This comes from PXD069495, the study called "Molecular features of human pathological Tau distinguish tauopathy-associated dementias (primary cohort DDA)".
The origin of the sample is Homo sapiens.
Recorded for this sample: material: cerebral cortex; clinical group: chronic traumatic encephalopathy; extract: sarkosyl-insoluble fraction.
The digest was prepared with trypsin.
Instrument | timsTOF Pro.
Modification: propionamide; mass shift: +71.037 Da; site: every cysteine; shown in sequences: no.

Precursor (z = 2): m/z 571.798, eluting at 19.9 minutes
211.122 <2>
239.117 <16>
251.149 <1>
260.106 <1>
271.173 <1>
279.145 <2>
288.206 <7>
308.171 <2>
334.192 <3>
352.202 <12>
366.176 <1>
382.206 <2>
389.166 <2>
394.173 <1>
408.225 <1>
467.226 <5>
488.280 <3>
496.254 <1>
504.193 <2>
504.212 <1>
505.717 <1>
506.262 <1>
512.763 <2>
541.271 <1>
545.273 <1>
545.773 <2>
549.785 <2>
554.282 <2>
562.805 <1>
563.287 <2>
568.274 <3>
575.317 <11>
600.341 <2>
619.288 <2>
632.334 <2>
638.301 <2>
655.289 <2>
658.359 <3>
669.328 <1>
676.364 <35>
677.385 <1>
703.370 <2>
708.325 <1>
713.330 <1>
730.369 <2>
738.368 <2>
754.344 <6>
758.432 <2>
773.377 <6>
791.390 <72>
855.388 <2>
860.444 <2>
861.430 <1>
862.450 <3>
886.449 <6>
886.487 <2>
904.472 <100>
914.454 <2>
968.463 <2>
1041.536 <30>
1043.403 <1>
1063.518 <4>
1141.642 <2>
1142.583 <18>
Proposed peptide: THLDTSAELR [0.99]
PTMs: none
Molecular formula: C47H79N15O18
Bond coverage: 8 of 9
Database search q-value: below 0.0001
Protein: Liprin-alpha-2 (PPFIA2, O75334)
Location: 547-556
Protein's organism: Homo sapiens
Neutral mass: 1141.581 Da
Peak assignments:
211.122 <2> = a2
239.117 <16> = b2
251.149 <1> = int HL
260.106 <1> = none
271.173 <1> = y2-NH3
279.145 <2> = none
288.206 <7> = y2
308.171 <2> = none
334.192 <3> = b3-H2O
352.202 <12> = b3
366.176 <1> = int HLD
382.206 <2> = none
389.166 <2> = int TSAE
394.173 <1> = none
408.225 <1> = none
467.226 <5> = b4
488.280 <3> = y4
496.254 <1> = none
504.193 <2> = none
504.212 <1> = none
505.717 <1> = none
506.262 <1> = none
512.763 <2> = y9-NH3^2
541.271 <1> = none
545.273 <1> = none
545.773 <2> = none
549.785 <2> = none
554.282 <2> = none
562.805 <1> = none
563.287 <2> = precursor-NH3^2
568.274 <3> = b5
575.317 <11> = y5
600.341 <2> = none
619.288 <2> = none
632.334 <2> = none
638.301 <2> = none
655.289 <2> = none
658.359 <3> = y6-H2O
669.328 <1> = none
676.364 <35> = y6
677.385 <1> = none
703.370 <2> = none
708.325 <1> = b7-H2O
713.330 <1> = none
730.369 <2> = none
738.368 <2> = none
754.344 <6> = none
758.432 <2> = none
773.377 <6> = y7-H2O
791.390 <72> = y7
855.388 <2> = b8
860.444 <2> = none
861.430 <1> = none
862.450 <3> = none
886.449 <6> = none
886.487 <2> = none
904.472 <100> = y8
914.454 <2> = none
968.463 <2> = b9
1041.536 <30> = y9
1043.403 <1> = none
1063.518 <4> = none
1141.642 <2> = none
1142.583 <18> = precursor